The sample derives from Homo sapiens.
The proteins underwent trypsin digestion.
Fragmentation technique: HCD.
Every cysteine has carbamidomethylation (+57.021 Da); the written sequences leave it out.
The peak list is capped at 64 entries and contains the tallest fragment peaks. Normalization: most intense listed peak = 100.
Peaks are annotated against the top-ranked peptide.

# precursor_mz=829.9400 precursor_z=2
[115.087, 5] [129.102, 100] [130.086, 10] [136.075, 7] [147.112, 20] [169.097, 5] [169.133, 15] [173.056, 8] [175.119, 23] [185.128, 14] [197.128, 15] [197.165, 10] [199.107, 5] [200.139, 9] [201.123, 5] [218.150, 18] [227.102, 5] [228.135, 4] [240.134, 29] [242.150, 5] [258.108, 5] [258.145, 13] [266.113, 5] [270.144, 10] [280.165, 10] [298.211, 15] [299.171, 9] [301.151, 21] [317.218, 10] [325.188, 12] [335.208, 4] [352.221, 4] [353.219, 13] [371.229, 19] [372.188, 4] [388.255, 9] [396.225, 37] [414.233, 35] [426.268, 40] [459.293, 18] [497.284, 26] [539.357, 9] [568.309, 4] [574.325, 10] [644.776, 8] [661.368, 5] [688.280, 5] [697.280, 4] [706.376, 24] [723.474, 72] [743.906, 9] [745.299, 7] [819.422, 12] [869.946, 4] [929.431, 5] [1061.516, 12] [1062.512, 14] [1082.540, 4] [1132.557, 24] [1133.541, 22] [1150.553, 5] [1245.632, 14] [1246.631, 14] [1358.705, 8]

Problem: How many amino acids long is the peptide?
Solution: 15 residues long.

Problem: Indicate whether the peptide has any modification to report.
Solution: Yes. Modification(s): carbamylation on the N-terminus.

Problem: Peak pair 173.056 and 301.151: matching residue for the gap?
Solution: Gap: 128.095 | Match: lysine (K) | Residue mass: 128.095

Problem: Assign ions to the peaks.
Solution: [(147.112, "y1 +K"), (218.150, "y2 +A"), (317.218, "y3 +V"), (388.255, "y4 +A"), (459.293, "y5 +A"), (574.325, "y6 +D"), (1061.516, "y10"), (1132.557, "y11 +A"), (1245.632, "y12 +L"), (1358.705, "y13 +L"), (743.906, "y14^2 +K"), (173.056, "b1 +[Carbamyl]-E"), (301.151, "b2 +K"), (414.233, "b3 +L"), (129.102, "y1-H2O"), (130.086, "y1-NH3"), (200.139, "y2-H2O"), (201.123, "y2-NH3"), (371.229, "y4-NH3"), (396.225, "b3-H2O"), (242.150, "internal AAV"), (258.108, "internal DAA"), (298.211, "internal LLA"), (1062.512, "y10+i"), (1246.631, "y12+i")]

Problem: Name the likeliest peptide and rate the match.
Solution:
1) [Carbamyl]-EKLLATEQEDAAVAK | 90%

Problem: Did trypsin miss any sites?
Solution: 1, located after K2.

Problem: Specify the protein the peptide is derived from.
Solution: Ribosome-binding protein 1 (RRBP1, Q9P2E9), residues 706 to 720.